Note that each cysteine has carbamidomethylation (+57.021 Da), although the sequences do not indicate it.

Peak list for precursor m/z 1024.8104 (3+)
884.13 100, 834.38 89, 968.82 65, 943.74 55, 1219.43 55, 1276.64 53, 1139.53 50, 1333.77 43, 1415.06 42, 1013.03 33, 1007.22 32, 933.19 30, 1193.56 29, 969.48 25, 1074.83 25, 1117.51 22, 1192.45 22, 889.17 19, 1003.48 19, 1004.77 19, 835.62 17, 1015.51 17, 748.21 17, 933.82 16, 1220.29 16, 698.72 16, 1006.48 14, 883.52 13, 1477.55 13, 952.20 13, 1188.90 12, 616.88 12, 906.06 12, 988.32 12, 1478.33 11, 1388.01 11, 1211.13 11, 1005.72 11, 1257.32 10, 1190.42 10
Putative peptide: ENYNNCEVIAVVGDVGQGDDYSRLEEK
Confidence: high, 99%
PTMs: only the fixed ones
Elemental formula: C128H198N36O50S
Calculated mass: 3071.3778 Da
Error: +10.3 ppm
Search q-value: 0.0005
From protein: Argininosuccinate synthase (argG, A0A2T5IMJ8)
Residues: 29-55
Measured neutral mass: 3071.409 Da
Labelled peaks: 884.13 is y16++, 834.38 is y15++, 968.82 is y18++, 943.74 is y25+++, 1219.43 is y22++, 1276.64 is y23++, 1139.53 is y21++, 1333.77 is y24++, 1415.06 is y25++, 1193.56 is y10-H2O, 1074.83 is b20++ or y20++, 748.21 is y13++, 933.82 is y17++, 1190.42 is b10-NH3

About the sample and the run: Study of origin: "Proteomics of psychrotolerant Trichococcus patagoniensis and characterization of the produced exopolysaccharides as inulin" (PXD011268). The sample was sourced from Trichococcus patagoniensis. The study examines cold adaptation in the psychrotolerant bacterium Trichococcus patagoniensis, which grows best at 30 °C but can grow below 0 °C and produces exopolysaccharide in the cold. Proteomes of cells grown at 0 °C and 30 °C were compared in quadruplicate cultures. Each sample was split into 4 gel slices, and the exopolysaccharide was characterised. Recorded for this sample: strain: DSM 18806T; material: cells; treatment: growth at 0 °C; extract: French press lysate, in-gel tryptic digest; fraction: gel slice c. Proteolytic enzyme: trypsin. Instrument: LTQ Orbitrap; fragmentation: CID. MS2 resolution: low (0.5 m/z tolerance).